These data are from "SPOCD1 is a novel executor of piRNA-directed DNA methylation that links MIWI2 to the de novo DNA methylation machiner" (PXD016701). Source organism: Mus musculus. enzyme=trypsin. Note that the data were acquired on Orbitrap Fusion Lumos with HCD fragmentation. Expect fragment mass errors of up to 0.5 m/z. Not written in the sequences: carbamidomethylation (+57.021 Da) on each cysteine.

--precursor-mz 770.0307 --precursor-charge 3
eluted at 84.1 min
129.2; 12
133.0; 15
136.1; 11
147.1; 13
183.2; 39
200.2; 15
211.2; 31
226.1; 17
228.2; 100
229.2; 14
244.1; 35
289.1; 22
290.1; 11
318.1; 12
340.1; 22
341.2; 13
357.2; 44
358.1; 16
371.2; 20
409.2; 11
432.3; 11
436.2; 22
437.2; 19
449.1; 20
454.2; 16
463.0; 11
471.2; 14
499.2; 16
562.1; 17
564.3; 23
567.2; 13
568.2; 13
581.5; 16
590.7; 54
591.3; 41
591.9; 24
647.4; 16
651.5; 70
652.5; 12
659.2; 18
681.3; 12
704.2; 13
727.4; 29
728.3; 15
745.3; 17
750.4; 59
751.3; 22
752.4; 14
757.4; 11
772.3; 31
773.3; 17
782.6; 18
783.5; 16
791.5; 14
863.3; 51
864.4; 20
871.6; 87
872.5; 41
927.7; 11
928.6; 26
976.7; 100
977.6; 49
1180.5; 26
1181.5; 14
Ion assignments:
ion	m/z
y1 +K	147.1
y3 +CE	436.2
y4 +K	564.3
y6 +GE	750.4
y7 +L	863.3
y10 +PGY	1180.5
y10^2+	590.7
y11^2+ +L	647.4
y13^2+ +QC	791.5
y14^2+ +C	871.6
y16^2+ +PI	976.7
y16^3+	651.5
b2 +IN	228.2
b3 +E	357.2
b4 +P	454.2
b5 +I	567.2
b3-NH3	340.1
a2	200.2
b6 or y12^2+	727.4
imm(Y)	136.1
y6 M+1	751.3
y7 M+1	864.4
y10 M+1	1181.5
Peptide: INEPICQCLPGYLGEKCEK
Estimated confidence: confident
Modified residues: only the fixed ones
Chemical formula: C98H158N26O32S3
Monoisotopic mass: 2307.0698 Da
Intensity explained: 52%
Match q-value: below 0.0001
From protein: Slit homolog 2 protein (Slit2, Q9R1B9)
Organism: Mus musculus
Neutral mass: 2307.070 Da
Order not fixed by the main ion series: I1-N2, Q7-C8, P10-Y12, G14-E15, C17-E18